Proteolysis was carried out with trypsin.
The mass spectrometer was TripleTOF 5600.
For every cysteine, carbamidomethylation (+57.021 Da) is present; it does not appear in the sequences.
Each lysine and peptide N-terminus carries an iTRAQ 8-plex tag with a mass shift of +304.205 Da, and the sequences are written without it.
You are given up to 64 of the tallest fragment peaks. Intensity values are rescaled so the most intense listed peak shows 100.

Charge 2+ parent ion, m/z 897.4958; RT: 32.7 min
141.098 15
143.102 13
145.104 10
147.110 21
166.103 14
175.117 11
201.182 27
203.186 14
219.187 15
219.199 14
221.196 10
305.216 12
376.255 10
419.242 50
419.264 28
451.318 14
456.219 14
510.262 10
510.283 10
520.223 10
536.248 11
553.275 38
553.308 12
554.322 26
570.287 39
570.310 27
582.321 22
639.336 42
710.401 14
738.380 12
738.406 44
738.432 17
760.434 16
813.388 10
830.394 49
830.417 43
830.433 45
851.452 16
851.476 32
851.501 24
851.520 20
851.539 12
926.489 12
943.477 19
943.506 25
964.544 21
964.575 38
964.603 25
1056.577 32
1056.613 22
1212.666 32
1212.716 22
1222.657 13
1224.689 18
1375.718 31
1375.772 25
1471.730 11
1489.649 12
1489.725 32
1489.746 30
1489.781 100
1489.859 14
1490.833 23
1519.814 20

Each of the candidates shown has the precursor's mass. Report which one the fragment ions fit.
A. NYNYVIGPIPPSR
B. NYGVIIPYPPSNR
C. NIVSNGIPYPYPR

B - NYGVIIPYPPSNR. Looking at matched b and y ions, we get 4 for A, 13 for B and 2 for C.

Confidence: firm
Fragment ions:
b4	738.406
y7	830.417
b3	639.336
b6	964.575
y5-NH3	553.275
y9	1056.577
y11	1212.666
y12	1375.718
y5	570.310
a2	554.322
y8	943.506
b5	851.501
b2	582.321
b8	1224.689
y4-NH3	456.219
y8-NH3	926.489
y1	175.117
y7-NH3	813.388